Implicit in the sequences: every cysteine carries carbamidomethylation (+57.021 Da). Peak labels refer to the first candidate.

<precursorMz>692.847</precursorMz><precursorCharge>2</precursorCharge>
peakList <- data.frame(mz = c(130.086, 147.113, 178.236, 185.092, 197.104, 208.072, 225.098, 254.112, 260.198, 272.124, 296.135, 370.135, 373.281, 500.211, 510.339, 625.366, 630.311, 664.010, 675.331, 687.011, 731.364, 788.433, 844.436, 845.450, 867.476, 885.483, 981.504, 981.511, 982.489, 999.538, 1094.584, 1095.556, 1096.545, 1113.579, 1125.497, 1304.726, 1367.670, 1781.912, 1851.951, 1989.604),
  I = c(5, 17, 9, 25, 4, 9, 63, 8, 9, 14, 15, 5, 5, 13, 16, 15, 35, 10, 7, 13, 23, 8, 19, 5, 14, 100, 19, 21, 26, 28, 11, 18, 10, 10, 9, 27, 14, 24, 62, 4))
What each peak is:
y1 147.113
y2 260.198
y3 373.281
y4 510.339
y5 625.366
y6 788.433
y7 885.483
y8 999.538
y9 1113.579
b3 272.124
b5 500.211
b10 1125.497
y1-NH3 130.086
y7-H2O 867.476
y8-H2O 981.511
y8-NH3 982.489
y9-H2O 1095.556
y9-NH3 1096.545
b3-H2O 254.112
Ranking:
1. [Formyl]-AATNNPYDHLLK (90%)
Calculated mass: 1383.6783 Da; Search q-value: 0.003; Measured neutral mass: 1383.679 Da; Residues whose order the peaks leave open: A1-T3

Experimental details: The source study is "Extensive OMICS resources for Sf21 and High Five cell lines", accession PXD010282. Species in the dataset: Spodoptera frugiperda and Trichoplusia ni. The sample: strain: High Five; material: cells; extract: tryptic peptides, high pH reversed-phase prefractionated; method: MaxQuant Andromeda peak list, HCD FTMS. Protein cleavage by trypsin. Fragment peaks have been charge-reduced to 1+ wherever their charge could be determined.